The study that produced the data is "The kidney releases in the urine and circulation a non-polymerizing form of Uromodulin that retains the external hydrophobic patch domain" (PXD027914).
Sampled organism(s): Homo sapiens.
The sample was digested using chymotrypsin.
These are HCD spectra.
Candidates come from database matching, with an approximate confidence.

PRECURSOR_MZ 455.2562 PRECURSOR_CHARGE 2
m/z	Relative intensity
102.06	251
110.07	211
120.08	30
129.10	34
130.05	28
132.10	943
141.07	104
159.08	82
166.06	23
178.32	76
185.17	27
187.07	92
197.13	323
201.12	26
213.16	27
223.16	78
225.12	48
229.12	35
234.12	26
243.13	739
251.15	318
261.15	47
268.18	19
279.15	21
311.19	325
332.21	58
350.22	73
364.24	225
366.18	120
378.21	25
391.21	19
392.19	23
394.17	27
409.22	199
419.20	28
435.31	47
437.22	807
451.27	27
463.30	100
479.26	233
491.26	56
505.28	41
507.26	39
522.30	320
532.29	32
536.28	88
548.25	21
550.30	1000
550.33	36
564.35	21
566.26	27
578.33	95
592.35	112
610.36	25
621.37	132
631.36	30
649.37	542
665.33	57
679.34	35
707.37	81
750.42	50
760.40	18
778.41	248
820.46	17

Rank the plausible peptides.
ADIHLVEL, probability 99%

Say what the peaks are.
  102.06 Imm-E
  110.07 Imm-H
  132.10 y1
  159.08 a2
  185.17 LV-CO internal
  187.07 b2
  201.12 DI-CO internal
  213.16 LV internal
  223.16 IH-CO internal
  229.12 DI internal
  243.13 y2-H2O
  251.15 IH internal
  261.15 y2
  350.22 HLV internal
  364.24 IHL internal
  366.18 DIH internal
  409.22 a4
  419.20 b4-H2O
  437.22 b4
  463.30 IHLV internal
  479.26 DIHL internal
  522.30 a5
  532.29 b5-H2O
  550.30 b5
  592.35 y5-H2O
  610.36 y5
  621.37 a6
  631.36 b6-H2O
  649.37 b6
  750.42 a7
  760.40 b7-H2O
  778.41 b7
  820.46 y7-H2O

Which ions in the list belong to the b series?
b2, b4, b5, b6 and b7.